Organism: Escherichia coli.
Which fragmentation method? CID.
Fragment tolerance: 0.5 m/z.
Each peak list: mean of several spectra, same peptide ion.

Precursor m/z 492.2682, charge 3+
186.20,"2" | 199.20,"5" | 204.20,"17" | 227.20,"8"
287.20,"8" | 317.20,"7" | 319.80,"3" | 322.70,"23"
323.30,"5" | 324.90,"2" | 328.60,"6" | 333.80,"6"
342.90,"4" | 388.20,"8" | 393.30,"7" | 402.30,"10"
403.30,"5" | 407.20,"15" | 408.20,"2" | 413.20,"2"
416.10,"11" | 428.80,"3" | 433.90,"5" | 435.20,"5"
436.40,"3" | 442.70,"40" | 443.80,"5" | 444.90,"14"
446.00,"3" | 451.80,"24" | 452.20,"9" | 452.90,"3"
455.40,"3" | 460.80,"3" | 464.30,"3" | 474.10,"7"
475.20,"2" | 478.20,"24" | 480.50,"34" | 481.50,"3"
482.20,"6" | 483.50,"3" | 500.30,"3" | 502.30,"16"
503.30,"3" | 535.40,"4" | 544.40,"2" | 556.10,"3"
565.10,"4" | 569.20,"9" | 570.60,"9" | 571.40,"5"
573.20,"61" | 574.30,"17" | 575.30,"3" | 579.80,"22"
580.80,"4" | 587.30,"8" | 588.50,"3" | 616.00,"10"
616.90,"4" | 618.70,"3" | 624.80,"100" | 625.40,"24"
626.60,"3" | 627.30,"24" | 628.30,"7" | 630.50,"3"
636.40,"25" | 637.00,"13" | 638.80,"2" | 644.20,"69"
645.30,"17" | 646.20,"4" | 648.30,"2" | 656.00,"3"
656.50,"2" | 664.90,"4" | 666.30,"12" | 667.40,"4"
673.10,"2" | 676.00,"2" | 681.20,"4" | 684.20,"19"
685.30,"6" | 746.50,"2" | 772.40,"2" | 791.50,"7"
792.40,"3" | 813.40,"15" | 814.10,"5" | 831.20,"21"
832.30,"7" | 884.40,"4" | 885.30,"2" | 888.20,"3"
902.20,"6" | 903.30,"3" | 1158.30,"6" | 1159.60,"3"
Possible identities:
  LLTGDSPFAANALGK	secure, 99%
Modifications: none; Molecular formula: C66H107N17O21; Backbone bonds with an ion: 10 of 14; Source protein: Protein/nucleic acid deglycase 1 (hchA, P31658); Order not shown by the fragments: T3-S6, G14-K15
Annotation: {"204.20": "y2", "227.20": "b2", "287.20": "y6 2+", "317.20": "y3", "322.70": "y7 2+", "388.20": "y4", "407.20": "b8-H2O 2+", "416.10": "b8 2+", "442.70": "b9-H2O 2+", "444.90": "y9 2+", "451.80": "b9 2+", "478.20": "b10-H2O 2+", "502.30": "y5", "503.30": "y5 isotope", "569.20": "b6-H2O", "570.60": "b12-H2O 2+", "573.20": "y6", "579.80": "b12 2+", "587.30": "b6", "624.80": "y13 2+", "627.30": "b13-H2O 2+ or y7-NH3", "636.40": "b13 2+", "644.20": "y7", "645.30": "y7 isotope", "666.30": "b7-H2O", "667.40": "b7-H2O isotope", "681.20": "y14 2+", "684.20": "b7", "685.30": "b7 isotope", "831.20": "b8", "832.30": "b8 isotope", "902.20": "b9", "903.30": "b9 isotope"}